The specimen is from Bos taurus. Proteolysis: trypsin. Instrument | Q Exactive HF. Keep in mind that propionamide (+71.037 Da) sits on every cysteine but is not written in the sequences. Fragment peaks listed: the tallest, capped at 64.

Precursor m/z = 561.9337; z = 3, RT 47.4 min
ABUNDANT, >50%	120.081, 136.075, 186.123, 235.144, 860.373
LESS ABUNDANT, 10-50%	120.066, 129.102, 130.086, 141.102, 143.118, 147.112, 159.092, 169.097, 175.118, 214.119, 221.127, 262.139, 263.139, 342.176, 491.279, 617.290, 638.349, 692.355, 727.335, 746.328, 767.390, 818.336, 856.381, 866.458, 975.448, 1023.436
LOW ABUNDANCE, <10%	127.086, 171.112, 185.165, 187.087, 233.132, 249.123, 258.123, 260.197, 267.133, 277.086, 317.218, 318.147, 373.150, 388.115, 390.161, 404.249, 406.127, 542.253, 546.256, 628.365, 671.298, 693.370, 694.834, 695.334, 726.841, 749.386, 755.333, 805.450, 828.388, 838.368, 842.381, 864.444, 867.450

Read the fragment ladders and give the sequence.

For precursor m/z 561.9337 and charge 3+: neutral mass 1682.779 Da.

y series | from C-terminus | start H2O + H+ (19.018):
y1 147.112: +128.094 = K
y2 260.197: +113.085 = L/I
y3 317.218: +57.021 = G
y4 404.249: +87.031 = S
y5 491.279: +87.030 = S
y6 638.349: +147.070 = F
y7 767.390: +129.041 = E
y8 866.458: +99.068 = V
From the final y ion to the full peptide (MH+): 817.33 = residues left unassigned

In the b series, reading runs from the N-terminus and begins at a proton (1.007):
b2 214.119: +213.112 = a mass that would fit G + R, or N + V
b3 342.176: +128.057 = Q
b5 542.253: +200.077 = a mass that would fit A + E
b6 671.298: +129.045 = E
b7 818.336: +147.038 = M(+15.99)

Together the steps give [213.112]Q[200.077]EM[+15.9949]VEFSSGLK, with each open stretch written as its mass. Any L could be I.

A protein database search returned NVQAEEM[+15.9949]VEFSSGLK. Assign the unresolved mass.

NV accounts for the 213.112 gap (calc. 213.111).
AE accounts for the 200.077 gap (calc. 200.080).
The peptide's calculated mass is 1682.782 Da.

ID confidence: high
Interpreted peaks:
120.081  imm(F)
129.102  y1-H2O
130.086  y1-NH3
147.112  y1
186.123  a2
214.119  b2
260.197  y2
317.218  y3
342.176  b3
388.115  internal EEM[+15.9949]-H2O
404.249  y4
406.127  internal EEM[+15.9949]
491.279  y5
542.253  b5
638.349  y6
671.298  b6
726.841  y13-H2O++
727.335  y13-NH3++
749.386  y7-H2O
767.390  y7
818.336  b7
866.458  y8